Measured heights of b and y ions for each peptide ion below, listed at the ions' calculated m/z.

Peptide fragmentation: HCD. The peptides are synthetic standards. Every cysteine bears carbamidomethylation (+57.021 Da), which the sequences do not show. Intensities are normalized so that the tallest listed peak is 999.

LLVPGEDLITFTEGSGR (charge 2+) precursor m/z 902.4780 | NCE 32
175.119 20 y1
227.175 999 b2
232.140 20 y2
319.172 20 y3
326.244 60 b3
376.194 170 y4
484.246 150 y9^2
505.237 80 y5
606.284 200 y6
724.388 20 b7
739.860 899 y14^2
753.353 290 y7
789.394 130 y15^2
854.400 979 y8
967.484 480 y9
1080.568 270 y10
1195.595 190 y11
1324.638 70 y12
1381.659 220 y13
1478.712 939 y14
1577.781 40 y15

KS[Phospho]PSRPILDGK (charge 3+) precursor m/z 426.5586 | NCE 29
147.113 206 y1
204.134 999 y2
296.101 144 b2
318.647 51 b5^2
319.161 113 y3
321.695 21 y6^2
367.173 21 b6^2
399.745 21 y7^2
423.715 41 b7^2
432.245 113 y4
443.261 51 y8^2
480.257 62 b8^2
491.788 659 y9^2
537.771 103 b9^2
566.282 31 b10^2
575.287 72 y10^2
642.382 103 y6
885.515 21 y8

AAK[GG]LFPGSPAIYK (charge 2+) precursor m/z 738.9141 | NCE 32
143.081 10 b2
147.113 50 y1
310.176 140 y2
385.219 490 b3
423.260 40 y3
494.297 10 y4
498.303 210 b4
584.330 30 b11^2
591.350 240 y5
645.372 160 b5
667.877 30 y11^2
678.382 50 y6
735.404 70 y7
832.456 999 y8
886.478 20 b8
979.525 470 y9
1054.568 20 b10
1092.609 220 y10
1167.652 10 b11